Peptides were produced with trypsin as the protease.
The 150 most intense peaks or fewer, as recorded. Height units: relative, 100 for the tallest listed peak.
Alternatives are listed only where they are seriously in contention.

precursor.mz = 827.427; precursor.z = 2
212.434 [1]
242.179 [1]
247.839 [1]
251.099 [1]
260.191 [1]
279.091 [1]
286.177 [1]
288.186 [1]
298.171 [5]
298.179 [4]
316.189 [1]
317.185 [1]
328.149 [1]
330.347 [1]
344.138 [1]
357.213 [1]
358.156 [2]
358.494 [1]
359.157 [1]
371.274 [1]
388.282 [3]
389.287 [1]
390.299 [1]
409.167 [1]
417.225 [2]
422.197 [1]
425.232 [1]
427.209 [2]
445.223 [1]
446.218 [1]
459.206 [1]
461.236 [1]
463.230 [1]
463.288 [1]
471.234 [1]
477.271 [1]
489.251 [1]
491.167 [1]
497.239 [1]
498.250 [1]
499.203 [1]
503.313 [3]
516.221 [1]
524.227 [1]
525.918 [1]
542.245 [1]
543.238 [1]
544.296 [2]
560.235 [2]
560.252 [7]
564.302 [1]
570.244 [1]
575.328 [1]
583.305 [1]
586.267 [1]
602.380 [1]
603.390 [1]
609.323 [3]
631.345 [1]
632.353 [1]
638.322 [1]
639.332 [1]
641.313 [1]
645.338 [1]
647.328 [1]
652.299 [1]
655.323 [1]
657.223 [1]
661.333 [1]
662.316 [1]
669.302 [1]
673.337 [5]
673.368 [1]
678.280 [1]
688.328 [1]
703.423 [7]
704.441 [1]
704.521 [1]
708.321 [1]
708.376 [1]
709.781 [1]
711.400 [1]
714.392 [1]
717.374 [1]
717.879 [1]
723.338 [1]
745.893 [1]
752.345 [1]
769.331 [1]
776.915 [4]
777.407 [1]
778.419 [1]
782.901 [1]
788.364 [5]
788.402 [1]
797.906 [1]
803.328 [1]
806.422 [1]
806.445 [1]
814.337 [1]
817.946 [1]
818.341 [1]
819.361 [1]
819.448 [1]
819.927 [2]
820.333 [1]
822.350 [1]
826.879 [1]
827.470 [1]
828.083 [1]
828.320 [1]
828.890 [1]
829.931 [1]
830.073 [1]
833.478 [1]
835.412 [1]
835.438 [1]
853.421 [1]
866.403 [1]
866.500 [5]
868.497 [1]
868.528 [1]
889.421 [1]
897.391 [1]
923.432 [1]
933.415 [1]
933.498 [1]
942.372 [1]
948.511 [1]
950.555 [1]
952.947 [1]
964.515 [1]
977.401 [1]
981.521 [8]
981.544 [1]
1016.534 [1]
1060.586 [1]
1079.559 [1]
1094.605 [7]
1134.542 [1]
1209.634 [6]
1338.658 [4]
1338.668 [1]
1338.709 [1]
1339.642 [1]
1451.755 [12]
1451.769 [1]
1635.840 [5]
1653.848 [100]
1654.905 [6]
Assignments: y2 at 260.191, a3 at 288.186, b3-H2O at 298.179, b3 at 316.189, internal DKL at 357.213, y7-NH3^2 at 425.232, b4-H2O at 427.209, b4 at 445.223, internal TLED at 459.206, y4 at 503.313, b5-H2O at 542.245, b5 at 560.252, y5 at 602.380, b6-H2O at 655.323, y11-NH3^2 at 661.333, b6 at 673.337, y6 at 703.423, y12-H2O^2 at 717.374, y12-NH3^2 at 717.879, y13^2 at 776.915, b7 at 788.364, y7 at 866.500, b8-H2O at 933.415, y8 at 981.521, y9 at 1094.605, y10 at 1209.634, y11 at 1338.658, y12 at 1451.755, precursor at 1653.848
Suggested sequence: TTLEDIDYTVDKLK
Match probability: 0.99
Mods: none
Elemental formula: C73H120N16O27
Calculated mass: 1652.8509 Da
Cleavages seen: 11 of 13
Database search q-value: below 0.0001
Measured neutral mass: 1652.839 Da
Residues whose order the peaks leave open: D11-K12, L13-K14